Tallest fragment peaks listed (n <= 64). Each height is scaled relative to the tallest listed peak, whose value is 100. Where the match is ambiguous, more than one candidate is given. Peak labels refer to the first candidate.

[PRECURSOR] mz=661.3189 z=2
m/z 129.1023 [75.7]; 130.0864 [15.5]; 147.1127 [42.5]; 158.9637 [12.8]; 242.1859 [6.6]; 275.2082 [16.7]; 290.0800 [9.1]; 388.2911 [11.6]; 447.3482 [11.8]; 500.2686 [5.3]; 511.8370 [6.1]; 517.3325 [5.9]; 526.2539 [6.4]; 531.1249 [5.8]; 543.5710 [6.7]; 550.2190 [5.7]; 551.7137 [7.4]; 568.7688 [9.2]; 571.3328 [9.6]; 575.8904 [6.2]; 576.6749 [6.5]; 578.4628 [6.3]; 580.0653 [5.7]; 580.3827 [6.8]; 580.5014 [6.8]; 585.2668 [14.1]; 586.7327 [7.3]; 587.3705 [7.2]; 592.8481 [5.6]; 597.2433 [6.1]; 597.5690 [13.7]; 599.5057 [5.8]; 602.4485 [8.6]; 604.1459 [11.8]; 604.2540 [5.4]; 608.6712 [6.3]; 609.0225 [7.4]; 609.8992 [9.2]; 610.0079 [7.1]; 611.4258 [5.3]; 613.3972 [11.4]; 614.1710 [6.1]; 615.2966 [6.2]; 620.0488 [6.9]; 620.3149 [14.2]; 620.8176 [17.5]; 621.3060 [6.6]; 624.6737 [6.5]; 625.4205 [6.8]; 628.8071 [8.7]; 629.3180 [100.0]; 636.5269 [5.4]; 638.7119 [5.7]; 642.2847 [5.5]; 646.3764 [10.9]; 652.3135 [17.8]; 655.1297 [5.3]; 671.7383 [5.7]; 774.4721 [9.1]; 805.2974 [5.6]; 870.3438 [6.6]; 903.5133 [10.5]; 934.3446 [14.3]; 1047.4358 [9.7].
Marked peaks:
y1+ +K	147.1127
y2+ +K	275.2082
y3+ +L	388.2911
y4+ +E	517.3325
y5+ +E	646.3764
y6+ +K	774.4721
y7+ +E	903.5133
b2+ +[Formyl]-M[Oxidation]N	290.0800
b6+	805.2974
b7+ +E	934.3446
b8+ +L	1047.4358
y1-H2O+	129.1023
y1-NH3+	130.0864
b7-CH4SO+	870.3438
precursor-CH4SO++	629.3180
precursor-H2O++	652.3135
int(KEEL)	500.2686
Peptide call: [Formyl]-M[Oxidation]NEEKEELKK (prob. 90%)
PTMs: formylation on the N-terminus and oxidation on M1
Error: +0.1 ppm
Bond coverage: 8 of 9
From protein: TNFAIP3-interacting protein 1 (TNIP1, Q15025)
Neutral mass: 1320.623 Da
Order not shown by the fragments: M1-N2

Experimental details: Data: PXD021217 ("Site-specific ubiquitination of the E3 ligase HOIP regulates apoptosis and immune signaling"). Sample source (organism): Homo sapiens. Sample details: strain: HEK293T; material: cells; extract: GST-linear TUBE pulldown, in-gel tryptic digest. Digested with trypsin. Fragment spectra were generated by HCD and measured on Q Exactive.